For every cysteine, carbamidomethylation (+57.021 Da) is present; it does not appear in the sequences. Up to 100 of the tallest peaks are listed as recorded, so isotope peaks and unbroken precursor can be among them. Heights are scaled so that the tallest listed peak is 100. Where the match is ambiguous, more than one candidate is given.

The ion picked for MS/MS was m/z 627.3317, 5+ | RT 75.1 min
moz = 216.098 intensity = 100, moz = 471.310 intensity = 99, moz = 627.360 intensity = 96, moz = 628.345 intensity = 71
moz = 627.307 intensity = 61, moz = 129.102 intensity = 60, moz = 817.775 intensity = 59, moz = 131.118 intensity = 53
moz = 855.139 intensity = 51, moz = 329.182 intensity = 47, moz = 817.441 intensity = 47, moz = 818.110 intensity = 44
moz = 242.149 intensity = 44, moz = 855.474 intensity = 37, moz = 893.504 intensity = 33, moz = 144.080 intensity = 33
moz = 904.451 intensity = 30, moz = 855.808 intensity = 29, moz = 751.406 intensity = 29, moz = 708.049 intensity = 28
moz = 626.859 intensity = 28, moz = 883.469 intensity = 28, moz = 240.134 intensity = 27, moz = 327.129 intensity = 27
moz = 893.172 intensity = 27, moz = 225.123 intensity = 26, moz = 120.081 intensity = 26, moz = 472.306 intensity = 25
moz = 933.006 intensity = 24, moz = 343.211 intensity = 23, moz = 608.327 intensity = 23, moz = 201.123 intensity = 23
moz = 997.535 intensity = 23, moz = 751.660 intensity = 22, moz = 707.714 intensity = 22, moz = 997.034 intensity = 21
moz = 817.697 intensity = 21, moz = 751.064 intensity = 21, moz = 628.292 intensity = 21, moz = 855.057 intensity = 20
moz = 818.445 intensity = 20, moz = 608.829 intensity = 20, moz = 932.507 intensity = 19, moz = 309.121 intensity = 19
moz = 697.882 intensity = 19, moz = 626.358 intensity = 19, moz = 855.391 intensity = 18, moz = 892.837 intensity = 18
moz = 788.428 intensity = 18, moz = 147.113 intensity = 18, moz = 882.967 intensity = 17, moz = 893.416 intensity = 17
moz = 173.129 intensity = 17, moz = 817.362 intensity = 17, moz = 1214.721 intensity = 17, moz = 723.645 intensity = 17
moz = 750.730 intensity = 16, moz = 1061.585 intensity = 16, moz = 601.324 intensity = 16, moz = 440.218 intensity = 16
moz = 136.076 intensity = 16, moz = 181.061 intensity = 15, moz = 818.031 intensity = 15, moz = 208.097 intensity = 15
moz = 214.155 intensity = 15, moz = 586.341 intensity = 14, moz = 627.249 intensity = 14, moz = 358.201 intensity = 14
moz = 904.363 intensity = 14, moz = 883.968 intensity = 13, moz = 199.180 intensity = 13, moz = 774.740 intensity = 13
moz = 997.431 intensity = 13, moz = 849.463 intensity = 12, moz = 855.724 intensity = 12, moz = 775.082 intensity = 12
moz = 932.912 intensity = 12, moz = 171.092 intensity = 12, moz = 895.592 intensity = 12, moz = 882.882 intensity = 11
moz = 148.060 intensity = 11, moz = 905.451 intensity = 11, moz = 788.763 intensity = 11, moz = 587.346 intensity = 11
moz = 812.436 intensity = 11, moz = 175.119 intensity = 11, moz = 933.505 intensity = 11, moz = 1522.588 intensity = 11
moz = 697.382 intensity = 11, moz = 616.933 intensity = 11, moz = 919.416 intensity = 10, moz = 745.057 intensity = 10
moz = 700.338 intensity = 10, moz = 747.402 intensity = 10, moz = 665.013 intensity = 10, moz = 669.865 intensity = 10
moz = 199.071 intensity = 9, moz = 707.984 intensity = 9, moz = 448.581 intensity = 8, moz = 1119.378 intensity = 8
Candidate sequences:
* LQSQLLSIEKEVEEYKNFRPDDPARK [fairly confident, 90%]
Calculated mass: 3131.6251 Da
Intensity explained: 23%
Cleavages seen: 10 of 25
Precursor neutral mass: 3131.622 Da
Order not fixed by the main ion series: L1-Q2, Q4-I8, E11-Y15, N17-D21, P23-R25
Matched peaks: 120.081 = imm. F, 129.102 = y1-H2O, 136.076 = imm. Y, 147.113 = y1, 214.155 = a2, 225.123 = b2-NH3, 242.149 = b2, 329.182 = b3, 440.218 = b4-NH3, 448.581 = y11^3, 471.310 = y4, 586.341 = y5, 587.346 = y5 13C, 608.327 = y10^2, 608.829 = y10^2 13C, 665.013 = y16^3, 707.714 = y17^3, 708.049 = y17^3 13C, 750.730 = y18^3, 751.064 = y18^3 13C

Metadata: Organism: Homo sapiens. Experimental condition: clinical group: histologically normal; time: adult; material: frontal cortex; extract: basic reversed-phase peptide fractionation; method: basic reversed-phase fractionation, LTQ Orbitrap Elite; fraction: 14. Digestion enzyme: trypsin. MS/MS fragmentation: HCD.